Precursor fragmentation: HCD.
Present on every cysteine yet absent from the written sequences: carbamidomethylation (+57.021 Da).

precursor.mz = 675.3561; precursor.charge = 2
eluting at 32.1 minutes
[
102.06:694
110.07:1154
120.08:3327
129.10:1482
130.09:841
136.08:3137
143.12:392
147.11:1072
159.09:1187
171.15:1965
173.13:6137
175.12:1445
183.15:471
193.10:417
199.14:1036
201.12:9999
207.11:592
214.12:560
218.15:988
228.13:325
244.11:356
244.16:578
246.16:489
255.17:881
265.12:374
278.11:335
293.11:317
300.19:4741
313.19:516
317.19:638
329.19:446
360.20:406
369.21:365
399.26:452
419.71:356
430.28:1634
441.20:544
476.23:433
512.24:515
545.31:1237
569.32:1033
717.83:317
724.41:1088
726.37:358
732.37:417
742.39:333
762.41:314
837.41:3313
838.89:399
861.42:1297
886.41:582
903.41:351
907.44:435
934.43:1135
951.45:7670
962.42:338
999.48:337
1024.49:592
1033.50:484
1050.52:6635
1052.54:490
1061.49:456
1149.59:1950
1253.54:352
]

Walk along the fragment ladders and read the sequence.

With a charge of 2+, the precursor at m/z 675.3561 amounts to 1348.698 Da as a neutral molecule.

y series from the C-terminal end, starting value H2O + H+ (19.018):
y1 175.12: +156.10 = R
y2 246.16: +71.04 = A
y3 317.19: +71.03 = A
y4 430.28: +113.09 = L/I
y5 545.31: +115.03 = D
y7 837.41: +292.10 = a gap that fits E + Y (order open)
y8 951.45: +114.04 = N
y9 1050.52: +99.07 = V
y10 1149.59: +99.07 = V
How far from the last y ion to MH+? 200.11 = a gap that fits L/I + S, or T + V (order open)

The b series is read from the N-terminus and starts from a proton (1.007):
b2 201.12: +200.11 = a gap that fits L/I + S, or T + V (order open)
b3 300.19: +99.07 = V
b4 399.26: +99.07 = V

That gives [200.11 Da]VVN[292.10 Da]DLAAR; these steps do not settle the rest. L stands for leucine or isoleucine, which have the same mass.

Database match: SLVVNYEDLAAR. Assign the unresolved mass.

The gap of 200.11 is SL, calculated 200.116.
The gap of 292.10 is YE, calculated 292.106.
The peptide's calculated mass is 1348.699 Da.

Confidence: almost certain, 99%
Labelled peaks: 201.12 -> b(2), 951.45 -> y(8), 1050.52 -> y(9), 173.13 -> a(2), 300.19 -> b(3), 837.41 -> y(7), 136.08 -> Y immonium, 171.15 -> int. VV-28, 1149.59 -> y(10), 430.28 -> y(4), 175.12 -> y(1), 545.31 -> y(5), 934.43 -> y(8)-17, 199.14 -> int. VV, 102.06 -> E immonium, 317.19 -> y(3), 214.12 -> int. VN, 313.19 -> int. VVN, 246.16 -> y(2), 1033.50 -> y(9)-17, 399.26 -> b(4), 476.23 -> y(8)^2+, 265.12 -> int. YE-28, 903.41 -> b(8)-17, 278.11 -> int. NY, 293.11 -> int. YE